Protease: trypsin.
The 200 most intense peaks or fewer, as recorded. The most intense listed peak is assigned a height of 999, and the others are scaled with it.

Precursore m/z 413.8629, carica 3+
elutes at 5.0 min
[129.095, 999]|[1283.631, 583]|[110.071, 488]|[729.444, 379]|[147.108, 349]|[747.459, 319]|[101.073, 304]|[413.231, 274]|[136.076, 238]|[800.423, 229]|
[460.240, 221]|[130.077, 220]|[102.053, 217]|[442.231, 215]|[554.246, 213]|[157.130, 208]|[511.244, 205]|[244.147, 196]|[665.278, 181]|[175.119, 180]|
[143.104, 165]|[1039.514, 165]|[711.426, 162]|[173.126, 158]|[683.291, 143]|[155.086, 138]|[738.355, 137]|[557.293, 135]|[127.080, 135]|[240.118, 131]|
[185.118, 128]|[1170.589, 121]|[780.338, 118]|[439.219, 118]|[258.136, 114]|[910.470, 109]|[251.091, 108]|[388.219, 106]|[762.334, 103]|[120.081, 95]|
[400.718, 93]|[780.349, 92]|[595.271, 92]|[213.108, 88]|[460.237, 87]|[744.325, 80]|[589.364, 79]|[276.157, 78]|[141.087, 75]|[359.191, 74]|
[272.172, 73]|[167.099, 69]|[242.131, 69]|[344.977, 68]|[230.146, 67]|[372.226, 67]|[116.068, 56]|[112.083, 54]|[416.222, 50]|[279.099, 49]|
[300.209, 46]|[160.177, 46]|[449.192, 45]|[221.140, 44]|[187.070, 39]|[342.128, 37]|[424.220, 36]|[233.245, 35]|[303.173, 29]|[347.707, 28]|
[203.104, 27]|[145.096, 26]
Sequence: KTETPEDYEK (high)
Formula: C53H82N12O22; Precursor mass error: +0.2 ppm; Explained intensity: 18%; Bonds covered: 7 of 9; Precursor neutral mass: 1238.567 Da
What each peak is:
immonium Y	136.076
b4	460.240
b4-H2O	442.231
y4	554.246
y5-H2O	665.278
y5	683.291
b5	557.293
y6	780.338
y3	439.219
y6-H2O	762.334
y2	276.157
b3	359.191
b2	230.146